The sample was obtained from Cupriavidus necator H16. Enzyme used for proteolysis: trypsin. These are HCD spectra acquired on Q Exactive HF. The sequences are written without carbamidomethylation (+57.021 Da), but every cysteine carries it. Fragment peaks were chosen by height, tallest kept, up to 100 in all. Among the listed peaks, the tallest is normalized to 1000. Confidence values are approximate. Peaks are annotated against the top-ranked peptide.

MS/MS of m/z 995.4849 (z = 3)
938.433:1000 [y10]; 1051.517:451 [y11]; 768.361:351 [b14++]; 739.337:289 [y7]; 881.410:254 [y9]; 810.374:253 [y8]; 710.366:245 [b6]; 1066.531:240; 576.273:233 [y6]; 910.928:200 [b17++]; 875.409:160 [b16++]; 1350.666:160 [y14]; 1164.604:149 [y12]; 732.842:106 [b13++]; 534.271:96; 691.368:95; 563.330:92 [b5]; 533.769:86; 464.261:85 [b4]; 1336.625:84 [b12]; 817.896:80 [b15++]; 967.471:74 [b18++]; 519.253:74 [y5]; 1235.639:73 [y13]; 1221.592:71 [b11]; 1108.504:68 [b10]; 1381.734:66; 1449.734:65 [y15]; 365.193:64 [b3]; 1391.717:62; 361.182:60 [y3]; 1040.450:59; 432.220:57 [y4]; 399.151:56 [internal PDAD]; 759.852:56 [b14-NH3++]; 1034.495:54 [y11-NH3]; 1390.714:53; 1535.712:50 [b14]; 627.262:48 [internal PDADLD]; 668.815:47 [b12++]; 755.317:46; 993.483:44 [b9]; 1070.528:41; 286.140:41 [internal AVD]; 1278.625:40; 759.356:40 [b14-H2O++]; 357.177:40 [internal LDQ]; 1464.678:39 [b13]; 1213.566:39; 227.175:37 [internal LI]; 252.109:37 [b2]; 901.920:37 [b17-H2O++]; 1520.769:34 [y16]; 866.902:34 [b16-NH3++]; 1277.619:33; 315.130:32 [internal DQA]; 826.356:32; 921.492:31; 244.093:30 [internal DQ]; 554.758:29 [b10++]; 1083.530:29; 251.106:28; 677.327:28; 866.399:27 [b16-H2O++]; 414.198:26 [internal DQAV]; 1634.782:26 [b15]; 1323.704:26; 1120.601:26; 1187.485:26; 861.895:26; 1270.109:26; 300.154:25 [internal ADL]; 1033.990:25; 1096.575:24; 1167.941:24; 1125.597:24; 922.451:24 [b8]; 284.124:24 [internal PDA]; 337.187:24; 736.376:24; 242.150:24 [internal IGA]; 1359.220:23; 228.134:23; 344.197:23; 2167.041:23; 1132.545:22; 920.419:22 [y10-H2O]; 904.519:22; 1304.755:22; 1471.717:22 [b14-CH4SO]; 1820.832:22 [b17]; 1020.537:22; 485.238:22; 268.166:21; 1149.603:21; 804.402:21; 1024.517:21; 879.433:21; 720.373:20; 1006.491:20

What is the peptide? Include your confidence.
NHLVVM[Oxidation]PDADLDQAVDALIGAAYGSAGER [99%]

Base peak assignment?
The identity of the m/z 938.433 peak is y10: the last 10 residues (GAAYGSAGER), charge 1+.

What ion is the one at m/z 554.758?
At m/z 554.758: b10++, corresponding to the first 10 residues (NHLVVMPDAD), charge 2+.

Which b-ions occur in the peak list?
b2, b3, b4, b5, b6, b8, b9, b10, b11, b12, b13, b14, b15, b16, b17 and b18.